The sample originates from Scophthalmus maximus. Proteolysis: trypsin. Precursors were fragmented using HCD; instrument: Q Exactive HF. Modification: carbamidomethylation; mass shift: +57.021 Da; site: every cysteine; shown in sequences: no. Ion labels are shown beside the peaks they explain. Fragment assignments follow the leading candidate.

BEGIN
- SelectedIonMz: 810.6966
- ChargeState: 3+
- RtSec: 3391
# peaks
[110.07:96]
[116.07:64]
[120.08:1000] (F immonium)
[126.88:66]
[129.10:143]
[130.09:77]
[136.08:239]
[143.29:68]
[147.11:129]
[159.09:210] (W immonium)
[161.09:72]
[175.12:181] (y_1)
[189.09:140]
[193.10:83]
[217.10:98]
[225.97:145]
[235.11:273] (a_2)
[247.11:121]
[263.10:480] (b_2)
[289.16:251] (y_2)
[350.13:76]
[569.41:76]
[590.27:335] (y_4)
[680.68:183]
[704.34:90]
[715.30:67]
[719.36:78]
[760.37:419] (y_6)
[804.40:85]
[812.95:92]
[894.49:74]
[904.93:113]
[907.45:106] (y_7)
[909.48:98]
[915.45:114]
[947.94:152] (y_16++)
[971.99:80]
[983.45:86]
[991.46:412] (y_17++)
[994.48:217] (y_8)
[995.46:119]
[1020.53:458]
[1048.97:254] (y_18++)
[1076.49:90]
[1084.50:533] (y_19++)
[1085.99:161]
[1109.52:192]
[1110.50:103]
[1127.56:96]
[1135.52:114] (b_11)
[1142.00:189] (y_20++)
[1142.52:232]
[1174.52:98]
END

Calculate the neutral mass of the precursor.
2429.068 Da, i.e. (m/z − 1.00728) × 3.

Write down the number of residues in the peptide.
21 amino acid residues.

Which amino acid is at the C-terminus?
Arginine (R)

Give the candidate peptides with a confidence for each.
FDADSSGRPTTWDSFGIWDNR
How sure: 99%
Runners-up: none in contention

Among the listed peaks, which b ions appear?
b2 and b11.

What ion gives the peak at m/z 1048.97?
The ion at m/z 1048.97 is y_18++, corresponding to the last 18 residues (DSSGRPTTWDSFGIWDNR), charge 2+.

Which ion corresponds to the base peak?
The peak at m/z 120.08 is F immonium: the immonium ion of phenylalanine.